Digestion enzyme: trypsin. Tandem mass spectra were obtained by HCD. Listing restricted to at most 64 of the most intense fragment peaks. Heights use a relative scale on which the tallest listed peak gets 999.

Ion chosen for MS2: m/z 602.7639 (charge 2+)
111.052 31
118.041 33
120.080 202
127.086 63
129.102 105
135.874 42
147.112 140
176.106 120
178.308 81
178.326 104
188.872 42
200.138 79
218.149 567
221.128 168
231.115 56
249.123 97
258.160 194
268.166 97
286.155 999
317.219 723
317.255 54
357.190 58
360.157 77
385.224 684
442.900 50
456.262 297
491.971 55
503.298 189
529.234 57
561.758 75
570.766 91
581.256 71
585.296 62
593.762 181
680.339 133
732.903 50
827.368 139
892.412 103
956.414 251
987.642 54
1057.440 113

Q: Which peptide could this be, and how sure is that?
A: FTEM(ox)VM(ox)TEGK (near certain, 99%)

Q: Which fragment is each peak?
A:
147.112: y1+
581.256: y5+
680.339: y6+
827.368: y7+
956.414: y8+
1057.440: y9+
529.234: y9++
249.123: b2+
129.102: y1-H2O+
892.412: y8-CH4SO+
231.115: b2-H2O+
360.157: b3-H2O+
221.128: a2+
570.766: p-CH4SO++
593.762: p-H2O++
120.080: immonium F

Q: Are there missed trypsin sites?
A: No, none.